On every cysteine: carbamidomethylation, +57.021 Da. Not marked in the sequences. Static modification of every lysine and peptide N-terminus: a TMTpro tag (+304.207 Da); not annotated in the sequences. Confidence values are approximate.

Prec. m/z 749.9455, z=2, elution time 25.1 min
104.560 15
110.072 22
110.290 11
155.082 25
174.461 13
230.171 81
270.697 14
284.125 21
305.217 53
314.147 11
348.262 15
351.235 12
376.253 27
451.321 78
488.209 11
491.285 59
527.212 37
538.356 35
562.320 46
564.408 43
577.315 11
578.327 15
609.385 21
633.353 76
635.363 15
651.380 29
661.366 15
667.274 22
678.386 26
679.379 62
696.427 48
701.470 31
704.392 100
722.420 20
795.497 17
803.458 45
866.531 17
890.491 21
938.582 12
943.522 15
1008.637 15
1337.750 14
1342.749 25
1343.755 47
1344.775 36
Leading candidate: ADAAAVSASK
Reliability: high
Calculated monoisotopic mass: 1497.8648 Da
Precursor error: +7.8 ppm
Matched intensity: 49%
Backbone bonds with an ion: 9 of 9
Source protein: Isoform 2 of Deoxyuridine 5'-triphosphate nucleotidohydrolase (Dut, Q9CQ43-2)
Protein positions: 43-52
Order not shown by the fragments: none
Fragment annotation:
104.560 15 unassigned
110.072 22 unassigned
110.290 11 unassigned
155.082 25 unassigned
174.461 13 unassigned
230.171 81 unassigned
270.697 14 unassigned
284.125 21 unassigned
305.217 53 cleaved tag
314.147 11 unassigned
348.262 15 a1
351.235 12 unassigned
376.253 27 b1
451.321 78 y1
488.209 11 unassigned
491.285 59 b2
527.212 37 unassigned
538.356 35 y2
562.320 46 b3
564.408 43 unassigned
577.315 11 unassigned
578.327 15 unassigned
609.385 21 y3
633.353 76 b4
635.363 15 unassigned
651.380 29 unassigned
661.366 15 unassigned
667.274 22 unassigned
678.386 26 unassigned
679.379 62 unassigned
696.427 48 y4
701.470 31 unassigned
704.392 100 b5
722.420 20 unassigned
795.497 17 y5
803.458 45 b6
866.531 17 y6
890.491 21 b7
938.582 12 unassigned
943.522 15 b8-H2O
1008.637 15 unassigned
1337.750 14 unassigned
1342.749 25 unassigned
1343.755 47 unassigned
1344.775 36 unassigned

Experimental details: organism=Mus musculus. Experimental condition: material: medial prefrontal cortex. Proteins were cut into peptides with trypsin. Data were collected on Orbitrap Fusion Lumos.